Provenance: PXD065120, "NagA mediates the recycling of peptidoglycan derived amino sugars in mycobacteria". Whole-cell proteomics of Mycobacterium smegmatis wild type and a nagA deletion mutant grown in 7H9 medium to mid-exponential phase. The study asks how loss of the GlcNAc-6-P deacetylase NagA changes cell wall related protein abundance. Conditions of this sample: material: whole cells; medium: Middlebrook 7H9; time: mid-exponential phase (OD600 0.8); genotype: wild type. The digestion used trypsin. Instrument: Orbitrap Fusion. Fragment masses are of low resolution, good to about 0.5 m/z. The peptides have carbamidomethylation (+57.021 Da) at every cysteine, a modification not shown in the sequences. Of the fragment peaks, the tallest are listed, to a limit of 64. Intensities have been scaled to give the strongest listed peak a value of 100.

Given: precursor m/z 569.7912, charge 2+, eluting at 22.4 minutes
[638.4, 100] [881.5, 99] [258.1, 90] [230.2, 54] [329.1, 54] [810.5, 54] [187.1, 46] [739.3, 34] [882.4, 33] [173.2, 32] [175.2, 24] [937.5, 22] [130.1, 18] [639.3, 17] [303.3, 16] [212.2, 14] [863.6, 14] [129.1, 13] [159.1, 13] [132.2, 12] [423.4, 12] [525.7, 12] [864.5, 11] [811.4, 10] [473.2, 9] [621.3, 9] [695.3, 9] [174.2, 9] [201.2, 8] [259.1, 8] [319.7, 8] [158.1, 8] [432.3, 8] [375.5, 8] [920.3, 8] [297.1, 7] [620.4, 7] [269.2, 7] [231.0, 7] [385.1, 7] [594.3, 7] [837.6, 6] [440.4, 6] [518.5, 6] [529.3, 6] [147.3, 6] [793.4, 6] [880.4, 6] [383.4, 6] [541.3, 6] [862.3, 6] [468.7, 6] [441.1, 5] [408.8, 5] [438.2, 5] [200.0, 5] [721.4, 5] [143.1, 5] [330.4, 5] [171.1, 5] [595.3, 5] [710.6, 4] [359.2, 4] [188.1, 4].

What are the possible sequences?
AWAATPTHQR (high, 99%)

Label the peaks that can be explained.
{"y5": 638.4, "y8": 881.5, "b2": 258.1, "a2": 230.2, "b3": 329.1, "y7": 810.5, "y6": 739.3, "y8 iso1": 882.4, "y1": 175.2, "y5 iso1": 639.3, "y2": 303.3, "imm(W)": 159.1, "y7 iso1": 811.4, "a5": 473.2, "y5-17": 621.3, "y5^2": 319.7, "y1-17": 158.1, "y5-18": 620.4, "y3": 440.4, "y7-17": 793.4, "y4": 541.3, "y6-18": 721.4}

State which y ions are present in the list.
y1, y2, y3, y4, y5, y6, y7 and y8.

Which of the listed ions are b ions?
b2 and b3.

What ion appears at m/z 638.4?
The ion observed at m/z 638.4 is y5. It represents the last 5 residues (PTHQR), charge 1+.

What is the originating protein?
Aldehyde dehydrogenase, thermostable (MSMEG_6687, A0R6V7), residues 58 to 67.